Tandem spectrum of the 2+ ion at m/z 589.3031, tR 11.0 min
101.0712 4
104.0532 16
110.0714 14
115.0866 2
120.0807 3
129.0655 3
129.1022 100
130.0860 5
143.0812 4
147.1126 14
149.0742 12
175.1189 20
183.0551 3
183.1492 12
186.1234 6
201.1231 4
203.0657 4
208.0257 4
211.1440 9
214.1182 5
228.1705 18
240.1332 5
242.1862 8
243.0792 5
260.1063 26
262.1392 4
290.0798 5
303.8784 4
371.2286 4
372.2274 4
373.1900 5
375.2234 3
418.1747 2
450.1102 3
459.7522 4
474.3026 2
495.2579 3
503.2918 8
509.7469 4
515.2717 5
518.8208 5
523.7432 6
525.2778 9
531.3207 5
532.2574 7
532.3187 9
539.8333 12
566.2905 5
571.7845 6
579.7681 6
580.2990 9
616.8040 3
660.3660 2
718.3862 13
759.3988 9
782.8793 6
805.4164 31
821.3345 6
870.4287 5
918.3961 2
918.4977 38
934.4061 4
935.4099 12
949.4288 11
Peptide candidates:
* MQLSGEGAKTR	99%
Mods: none
Calculated mass: 1176.5921 Da
Matched intensity: 31%
Bonds covered: 5 of 10
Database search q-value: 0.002
Source protein: Mitochondrial 2-oxoglutarate/malate carrier protein (SLC25A11, Q02978)
Protein positions: 49-59
Protein's organism: Homo sapiens
Residues the ladder does not order: M1-Q2, G5-E6, G7-T10
Identified fragments: 175.12: y1 | 532.32: y5 | 718.39: y7 | 805.42: y8 | 918.50: y9 | 459.75: y9 2+ | 260.11: b2 | 373.19: b3 | 515.27: y10-NH3 2+ | 243.08: b2-NH3 | 580.30: p-H2O 2+ | 101.07: Imm-Q | 104.05: Imm-M

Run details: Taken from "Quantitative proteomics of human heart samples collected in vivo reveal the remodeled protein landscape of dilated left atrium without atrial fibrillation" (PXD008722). The sample analysed here came from Homo sapiens. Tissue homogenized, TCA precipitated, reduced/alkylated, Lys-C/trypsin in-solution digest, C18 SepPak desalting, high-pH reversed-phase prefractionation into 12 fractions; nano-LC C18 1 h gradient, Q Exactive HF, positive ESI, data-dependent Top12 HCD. Sample details: material: right atrium biopsy; clinical group: mitral valve regurgitation; fraction: 10. Protein digestion was performed with trypsin. Spectra were acquired by HCD fragmentation.